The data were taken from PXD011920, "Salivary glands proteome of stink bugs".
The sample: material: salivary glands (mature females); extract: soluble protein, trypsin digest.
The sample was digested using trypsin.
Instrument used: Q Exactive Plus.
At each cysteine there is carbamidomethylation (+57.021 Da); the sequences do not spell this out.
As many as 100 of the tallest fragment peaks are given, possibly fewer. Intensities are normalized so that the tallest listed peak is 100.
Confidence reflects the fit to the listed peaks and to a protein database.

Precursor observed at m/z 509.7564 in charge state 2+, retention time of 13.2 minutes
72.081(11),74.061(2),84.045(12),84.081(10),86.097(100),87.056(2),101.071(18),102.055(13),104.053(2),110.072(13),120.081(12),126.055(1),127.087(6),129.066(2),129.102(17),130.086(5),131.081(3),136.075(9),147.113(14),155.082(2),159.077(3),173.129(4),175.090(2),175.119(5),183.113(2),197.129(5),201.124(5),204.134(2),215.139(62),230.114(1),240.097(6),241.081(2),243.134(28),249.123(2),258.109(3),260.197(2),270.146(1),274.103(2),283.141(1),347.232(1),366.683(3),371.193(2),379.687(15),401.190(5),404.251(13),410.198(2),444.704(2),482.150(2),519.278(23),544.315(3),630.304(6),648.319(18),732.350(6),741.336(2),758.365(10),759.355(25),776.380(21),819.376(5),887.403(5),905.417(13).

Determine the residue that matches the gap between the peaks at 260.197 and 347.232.
The interval measures 87.035 and matches serine (S), residue mass 87.032.

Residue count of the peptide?
Number of residues: 9.

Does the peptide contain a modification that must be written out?
Yes, modified as follows: deamidation on N5.

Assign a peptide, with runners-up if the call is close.
  LEQEN(deam)GSLK	99%

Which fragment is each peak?
84.045 is imm. E-H2O | 84.081 is imm. K-NH3 | 86.097 is imm. L/I | 101.071 is imm. Q | 102.055 is imm. E | 129.102 is y1-H2O | 130.086 is y1-NH3 | 147.113 is y1 | 173.129 is internal SL-CO | 183.113 is internal SL-H2O | 201.124 is internal SL | 215.139 is a2 | 230.114 is internal EQ-CO | 240.097 is internal EQ-H2O | 243.134 is b2 | 258.109 is internal EQ | 260.197 is y2 | 347.232 is y3 | 371.193 is b3 | 379.687 is y7-H2O++ | 404.251 is y4 | 444.704 is y8-NH3++ | 519.278 is y5 | 630.304 is y6-H2O | 648.319 is y6 | 758.365 is y7-H2O | 759.355 is y7-NH3 | 776.380 is y7 | 887.403 is y8-H2O | 905.417 is y8

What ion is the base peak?
The signal at m/z 86.097 corresponds to imm. L/I, namely the immonium ion of leucine or isoleucine.

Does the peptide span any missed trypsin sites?
It has none.

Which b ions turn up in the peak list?
b2 and b3.